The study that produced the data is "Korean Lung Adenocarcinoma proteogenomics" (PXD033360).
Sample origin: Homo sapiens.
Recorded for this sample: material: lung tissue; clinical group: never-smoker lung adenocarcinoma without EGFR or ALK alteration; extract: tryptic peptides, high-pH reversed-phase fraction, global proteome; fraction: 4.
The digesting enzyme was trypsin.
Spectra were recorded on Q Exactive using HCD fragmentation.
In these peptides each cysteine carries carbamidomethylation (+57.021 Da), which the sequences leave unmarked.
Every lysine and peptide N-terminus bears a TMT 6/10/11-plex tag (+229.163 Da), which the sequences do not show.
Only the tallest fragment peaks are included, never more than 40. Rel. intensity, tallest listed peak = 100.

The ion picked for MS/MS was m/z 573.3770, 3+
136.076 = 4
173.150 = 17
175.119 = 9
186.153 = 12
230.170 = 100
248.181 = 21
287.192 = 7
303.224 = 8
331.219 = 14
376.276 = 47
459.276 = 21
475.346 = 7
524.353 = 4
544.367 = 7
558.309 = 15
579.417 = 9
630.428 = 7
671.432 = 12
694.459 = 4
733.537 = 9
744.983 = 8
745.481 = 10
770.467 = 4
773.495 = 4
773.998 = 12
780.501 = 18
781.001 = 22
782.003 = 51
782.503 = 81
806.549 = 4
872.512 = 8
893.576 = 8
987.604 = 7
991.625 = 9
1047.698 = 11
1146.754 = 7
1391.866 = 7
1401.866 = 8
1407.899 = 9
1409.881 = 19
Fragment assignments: tag ion (230.170), a1 (303.224), b1 (331.219), y1 (376.276), b2 (459.276), y5++ (524.353), a3 (544.367), y7++ (630.428), b4 (671.432), y8++ (694.459), y2 (733.537), b6 (872.512), y5 (1047.698), y6 (1146.754)
Candidate: TQLVSNLKK
Reliability: 0.99
Mods: only the fixed ones
Elemental formula: C69[13C]12H143N16[15N]3O20
Backbone bonds with an ion: 7 of 8
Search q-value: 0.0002
From protein: Aspartate aminotransferase, mitochondrial (GOT2, P00505)
Position in protein: 356-364
Taxon: Homo sapiens
Neutral mass: 1717.109 Da